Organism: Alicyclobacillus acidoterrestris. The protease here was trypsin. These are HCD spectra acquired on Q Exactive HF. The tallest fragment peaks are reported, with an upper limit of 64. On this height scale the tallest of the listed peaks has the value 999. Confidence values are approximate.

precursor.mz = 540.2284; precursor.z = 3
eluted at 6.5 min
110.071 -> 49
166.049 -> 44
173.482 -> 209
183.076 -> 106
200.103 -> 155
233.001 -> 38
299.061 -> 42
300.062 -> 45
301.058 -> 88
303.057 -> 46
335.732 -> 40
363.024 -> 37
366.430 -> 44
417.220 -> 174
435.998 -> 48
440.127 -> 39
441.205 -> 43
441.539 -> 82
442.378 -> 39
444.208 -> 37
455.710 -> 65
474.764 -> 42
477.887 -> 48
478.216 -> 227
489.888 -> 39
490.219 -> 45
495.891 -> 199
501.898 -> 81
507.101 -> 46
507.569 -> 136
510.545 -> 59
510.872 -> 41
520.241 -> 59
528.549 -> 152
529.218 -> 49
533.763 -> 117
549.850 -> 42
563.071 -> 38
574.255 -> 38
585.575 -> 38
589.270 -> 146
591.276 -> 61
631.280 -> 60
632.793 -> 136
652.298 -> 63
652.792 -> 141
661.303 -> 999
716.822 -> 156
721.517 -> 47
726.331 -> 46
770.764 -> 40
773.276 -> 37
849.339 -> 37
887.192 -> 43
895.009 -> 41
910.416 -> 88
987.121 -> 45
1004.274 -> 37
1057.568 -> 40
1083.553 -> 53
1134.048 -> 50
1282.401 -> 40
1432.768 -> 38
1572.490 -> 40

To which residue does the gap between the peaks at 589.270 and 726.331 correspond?
Peak-to-peak difference 137.061; matches histidine (H), residue mass 137.059.

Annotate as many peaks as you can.
y4 (417.22), y6 +GD (589.27), y7 +H (726.33), y9 +PS (910.42), y9^2 (455.71), y10^2 +R (533.76), y11^2 +D (591.28), b2 +AQ (200.10), y12-H3PO4^2 (632.79), y13-H3PO4^2 (661.30), b2-NH3 (183.08), precursor-H3PO4^3 (507.57), imm(H) (110.07)

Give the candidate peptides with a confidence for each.
1) AQGT(ph)DRPSHGDGQGR - 0.99

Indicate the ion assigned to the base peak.
The m/z 661.303 peak is y13-H3PO4^2, meaning the last 13 residues (GTDRPSHGDGQGR), charge 2+ after loss of phosphoric acid.

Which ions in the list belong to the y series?
y4, y6, y7, y9, y10 and y11.